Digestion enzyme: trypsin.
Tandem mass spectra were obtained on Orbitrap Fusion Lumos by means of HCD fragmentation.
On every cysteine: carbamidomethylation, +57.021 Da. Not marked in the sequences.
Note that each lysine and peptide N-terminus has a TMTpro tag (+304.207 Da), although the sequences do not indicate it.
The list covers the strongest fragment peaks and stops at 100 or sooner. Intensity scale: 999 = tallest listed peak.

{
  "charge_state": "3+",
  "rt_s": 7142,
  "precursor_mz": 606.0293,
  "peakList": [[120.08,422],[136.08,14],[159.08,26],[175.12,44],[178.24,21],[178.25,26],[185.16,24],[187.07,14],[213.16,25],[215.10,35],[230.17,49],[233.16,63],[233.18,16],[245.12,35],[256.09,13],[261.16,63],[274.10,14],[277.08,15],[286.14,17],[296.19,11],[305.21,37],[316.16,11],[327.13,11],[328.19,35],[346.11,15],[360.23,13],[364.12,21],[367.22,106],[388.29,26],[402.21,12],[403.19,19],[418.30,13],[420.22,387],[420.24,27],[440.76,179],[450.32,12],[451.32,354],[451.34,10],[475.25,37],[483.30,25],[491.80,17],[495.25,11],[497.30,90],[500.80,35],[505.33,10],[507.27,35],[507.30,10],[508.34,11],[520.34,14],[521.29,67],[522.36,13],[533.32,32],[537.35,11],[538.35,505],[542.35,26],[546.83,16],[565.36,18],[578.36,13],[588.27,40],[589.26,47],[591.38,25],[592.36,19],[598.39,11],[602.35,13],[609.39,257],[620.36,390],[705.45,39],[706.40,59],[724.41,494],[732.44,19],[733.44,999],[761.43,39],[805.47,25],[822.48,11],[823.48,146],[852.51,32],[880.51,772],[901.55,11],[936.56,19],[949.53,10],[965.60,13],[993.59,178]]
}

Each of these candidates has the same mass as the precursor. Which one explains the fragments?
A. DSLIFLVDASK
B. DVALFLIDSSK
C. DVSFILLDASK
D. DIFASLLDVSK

A
Number of matched b and y ions: 12 for A, 3 for B, 5 for C and 4 for D.

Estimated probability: 0.99
Peak annotations:
- 120.08: Imm-F
- 159.08: internal AS
- 185.16: internal LV-CO
- 187.07: internal DA
- 213.16: internal LV
- 215.10: internal VD
- 233.16: internal IF-CO
- 256.09: internal DAS-H2O
- 261.16: internal IF
- 274.10: internal DAS
- 286.14: internal VDA
- 296.19: y3-H2O(2+)
- 305.21: cleaved tag
- 328.19: internal LVD
- 360.23: internal FLV
- 420.24: b1
- 451.32: y1
- 475.25: internal FLVD
- 507.27: b2
- 520.34: y2-H2O
- 538.35: y2
- 591.38: y3-H2O
- 592.36: a3
- 602.35: b3-H2O
- 609.39: y3
- 620.36: b3
- 705.45: a4
- 706.40: y4-H2O
- 724.41: y4
- 733.44: b4
- 805.47: y5-H2O
- 823.48: y5
- 852.51: a5
- 880.51: b5
- 936.56: y6
- 965.60: a6
- 993.59: b6